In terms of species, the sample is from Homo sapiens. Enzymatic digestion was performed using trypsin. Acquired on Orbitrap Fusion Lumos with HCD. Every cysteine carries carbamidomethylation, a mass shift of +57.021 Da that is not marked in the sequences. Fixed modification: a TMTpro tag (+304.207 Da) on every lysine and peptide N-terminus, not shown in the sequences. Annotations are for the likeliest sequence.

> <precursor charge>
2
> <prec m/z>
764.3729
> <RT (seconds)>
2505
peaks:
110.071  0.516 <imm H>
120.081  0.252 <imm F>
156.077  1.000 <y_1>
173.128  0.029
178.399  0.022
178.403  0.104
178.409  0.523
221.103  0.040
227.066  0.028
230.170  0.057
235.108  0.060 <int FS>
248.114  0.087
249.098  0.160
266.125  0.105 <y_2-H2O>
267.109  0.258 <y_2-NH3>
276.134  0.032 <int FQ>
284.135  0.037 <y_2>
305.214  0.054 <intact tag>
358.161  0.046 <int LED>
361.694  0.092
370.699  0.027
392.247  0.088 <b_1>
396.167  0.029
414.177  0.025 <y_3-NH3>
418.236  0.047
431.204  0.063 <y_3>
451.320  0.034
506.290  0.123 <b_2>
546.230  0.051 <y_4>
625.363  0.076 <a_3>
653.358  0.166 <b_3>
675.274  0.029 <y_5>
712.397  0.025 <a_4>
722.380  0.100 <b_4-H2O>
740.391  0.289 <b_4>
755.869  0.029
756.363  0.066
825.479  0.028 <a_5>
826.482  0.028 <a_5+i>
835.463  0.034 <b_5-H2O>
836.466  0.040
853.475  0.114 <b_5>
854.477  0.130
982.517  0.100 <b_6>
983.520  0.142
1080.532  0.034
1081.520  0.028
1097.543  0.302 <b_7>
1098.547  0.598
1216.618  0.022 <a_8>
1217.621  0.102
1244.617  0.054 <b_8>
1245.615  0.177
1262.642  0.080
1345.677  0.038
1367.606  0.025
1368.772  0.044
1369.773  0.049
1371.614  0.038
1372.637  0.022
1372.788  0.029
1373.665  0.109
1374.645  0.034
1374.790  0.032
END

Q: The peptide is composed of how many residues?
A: It has 10 residues.

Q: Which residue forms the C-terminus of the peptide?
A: Histidine [H].

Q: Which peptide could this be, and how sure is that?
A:
1) SNFSLEDFQH 0.99

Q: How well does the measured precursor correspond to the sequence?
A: The calculated m/z equals 764.3736; accordingly, the error equals -0.9 ppm.